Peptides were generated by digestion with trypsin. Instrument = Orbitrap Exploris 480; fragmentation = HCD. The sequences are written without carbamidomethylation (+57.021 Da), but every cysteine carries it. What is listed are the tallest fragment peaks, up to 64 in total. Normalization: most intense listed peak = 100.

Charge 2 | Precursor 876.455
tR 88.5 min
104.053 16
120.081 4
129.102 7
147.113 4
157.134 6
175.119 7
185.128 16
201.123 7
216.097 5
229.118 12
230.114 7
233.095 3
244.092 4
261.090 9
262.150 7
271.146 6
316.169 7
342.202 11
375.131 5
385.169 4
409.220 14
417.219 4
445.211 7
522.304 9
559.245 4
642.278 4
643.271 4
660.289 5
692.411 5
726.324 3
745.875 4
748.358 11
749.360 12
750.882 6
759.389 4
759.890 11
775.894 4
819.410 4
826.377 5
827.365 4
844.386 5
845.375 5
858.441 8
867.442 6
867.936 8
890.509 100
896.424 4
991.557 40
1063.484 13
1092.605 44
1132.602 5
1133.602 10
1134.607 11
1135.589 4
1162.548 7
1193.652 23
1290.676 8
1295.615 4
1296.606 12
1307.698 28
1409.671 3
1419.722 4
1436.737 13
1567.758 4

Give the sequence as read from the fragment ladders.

At charge 2+, a precursor m/z of 876.455 gives a neutral mass of 1750.895 Da.

The y-ion series, read from the C-terminus, with a start of 19.018 (water plus a proton):
y1 175.119: +156.101 = R
y2 262.150: +87.031 = S
y3 409.220: +147.070 = F
y4 522.304: +113.084 = L/I
y6 692.411: +170.107 = maybe A + V, or G + L/I; order not shown
y8 890.509: +198.098 = maybe P + T; order not shown
y9 991.557: +101.048 = T
y10 1092.605: +101.048 = T
y11 1193.652: +101.047 = T
y12 1307.698: +114.046 = N
y13 1436.737: +129.039 = E
Whole peptide (MH+) minus the last y ion: 315.17 = a gap (residues unknown)

The b ions, taken from the N-terminus, build up from a proton (1.007):
b2 185.128: +184.121 = maybe A + L/I; order not shown
b3 316.169: +131.041 = M
b4 445.211: +129.042 = E

Putting the steps together: <184.121>MENTTT<198.098><170.107>LFSR. This is not a full sequence. Any L could be I.

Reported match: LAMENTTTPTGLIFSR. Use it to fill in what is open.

Gap 184.121 -> LA (184.121)
Gap 198.098 -> PT (198.100)
Gap 170.107 -> GL (170.106)
The peptide's calculated mass is 1750.892 Da.

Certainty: confident, 99%
Assignments:
y8	890.509
y10	1092.605
y9	991.557
y12	1307.698
y11	1193.652
b2	185.128
immonium M	104.053
y3	409.220
y13	1436.737
int(ME)	261.090
y4	522.304
y12-NH3	1290.676
prec-NH3++	867.936
b3	316.169
y1	175.119
b4	445.211
y2	262.150
a2	157.134
prec-H2O++	867.442
int(MEN)	375.131
y6	692.411
b8-H2O	844.386
int(NT)	216.097
b8-NH3	845.375
b6-NH3	643.271
y13-NH3	1419.722
a4	417.219
int(EN)	244.092
immonium F	120.081
int(ME-CO)	233.095